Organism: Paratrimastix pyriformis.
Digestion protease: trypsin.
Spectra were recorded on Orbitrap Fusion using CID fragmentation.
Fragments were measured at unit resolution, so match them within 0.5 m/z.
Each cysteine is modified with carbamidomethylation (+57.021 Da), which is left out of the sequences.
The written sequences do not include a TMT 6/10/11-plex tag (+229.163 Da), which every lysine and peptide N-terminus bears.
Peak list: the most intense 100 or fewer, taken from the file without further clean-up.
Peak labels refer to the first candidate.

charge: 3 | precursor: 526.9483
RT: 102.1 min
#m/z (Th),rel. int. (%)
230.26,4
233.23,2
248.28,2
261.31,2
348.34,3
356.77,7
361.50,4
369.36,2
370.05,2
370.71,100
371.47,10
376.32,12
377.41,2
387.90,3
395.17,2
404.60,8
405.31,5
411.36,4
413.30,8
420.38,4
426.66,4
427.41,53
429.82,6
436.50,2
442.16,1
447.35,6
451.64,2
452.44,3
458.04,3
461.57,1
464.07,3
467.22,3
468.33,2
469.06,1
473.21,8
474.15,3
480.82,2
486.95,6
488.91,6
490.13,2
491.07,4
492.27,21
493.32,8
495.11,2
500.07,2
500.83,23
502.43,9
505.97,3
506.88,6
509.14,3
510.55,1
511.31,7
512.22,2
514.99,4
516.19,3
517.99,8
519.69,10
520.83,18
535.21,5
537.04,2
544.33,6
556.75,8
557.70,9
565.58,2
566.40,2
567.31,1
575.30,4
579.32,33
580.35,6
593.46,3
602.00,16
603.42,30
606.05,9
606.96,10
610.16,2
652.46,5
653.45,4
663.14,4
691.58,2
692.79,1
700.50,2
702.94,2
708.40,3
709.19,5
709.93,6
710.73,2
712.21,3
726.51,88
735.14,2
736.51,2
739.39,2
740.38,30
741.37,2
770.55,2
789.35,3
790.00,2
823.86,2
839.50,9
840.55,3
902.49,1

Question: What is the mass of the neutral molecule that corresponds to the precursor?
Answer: 1577.823 Da [(m/z − 1.00728) × 3].

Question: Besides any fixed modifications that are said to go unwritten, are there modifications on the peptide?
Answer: Modifications to report: none.

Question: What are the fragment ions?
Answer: 395.17 y3, 492.27 y4, 579.32 y5, 726.51 y6, 839.50 y7, 603.42 b3, 740.38 b4, 370.71 b4²⁺, 427.41 b5²⁺, 500.83 b6²⁺, 702.94 b10²⁺, 493.32 y4 iso1, 580.35 y5 iso1, 741.37 b4 iso1, 840.55 y7 iso1

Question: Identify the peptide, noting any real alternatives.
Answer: MLEHIFSPYGR
Confidence in the match: 99%
Next best: none found

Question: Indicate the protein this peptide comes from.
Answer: RNA-binding protein (PAPYR_9754, A0ABQ8U7G9), residues 49 to 59.